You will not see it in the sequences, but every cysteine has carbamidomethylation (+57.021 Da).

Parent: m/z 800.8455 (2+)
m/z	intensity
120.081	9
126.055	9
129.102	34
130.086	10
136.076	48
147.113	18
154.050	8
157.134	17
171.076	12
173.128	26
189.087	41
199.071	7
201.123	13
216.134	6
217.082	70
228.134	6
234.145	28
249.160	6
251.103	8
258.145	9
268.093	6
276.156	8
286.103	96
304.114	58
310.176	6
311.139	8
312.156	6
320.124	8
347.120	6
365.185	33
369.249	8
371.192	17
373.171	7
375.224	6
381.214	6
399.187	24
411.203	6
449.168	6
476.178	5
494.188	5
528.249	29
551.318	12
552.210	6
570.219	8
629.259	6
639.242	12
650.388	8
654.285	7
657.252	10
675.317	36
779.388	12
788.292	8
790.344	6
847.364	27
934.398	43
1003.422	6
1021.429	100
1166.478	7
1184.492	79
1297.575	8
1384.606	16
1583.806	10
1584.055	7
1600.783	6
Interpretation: SESLYSSGDFYMSK
Confidence: 0.99
Formula: C70H101N15O26S
Calculated mass: 1599.6763 Da
Intensity explained: 77%
Backbone bonds with an ion: 12 of 13
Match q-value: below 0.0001
Peak labels: 120.081 [imm F], 129.102 [y1-18], 130.086 [y1-17], 136.076 [imm Y], 147.113 [y1], 173.128 [int SL-28], 189.087 [a2], 199.071 [b2-18], 201.123 [int SL], 216.134 [y2-18], 217.082 [b2], 234.145 [y2], 251.103 [int YS], 286.103 [b3-18], 304.114 [b3], 311.139 [int FY], 320.124 [int GDF], 347.120 [int SSGD], 365.185 [y3], 399.187 [b4-18], 528.249 [y4], 675.317 [y5], 790.344 [y6], 847.364 [y7], 934.398 [y8], 1003.422 [y9-18], 1021.429 [y9], 1166.478 [y10-18], 1184.492 [y10], 1297.575 [y11], 1384.606 [y12]

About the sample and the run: The biological material was derived from Schistosoma mansoni. Conditions of this sample: material: esophageal fragment; time: adult, 45 days after mouse infection. Protein digestion was performed with trypsin.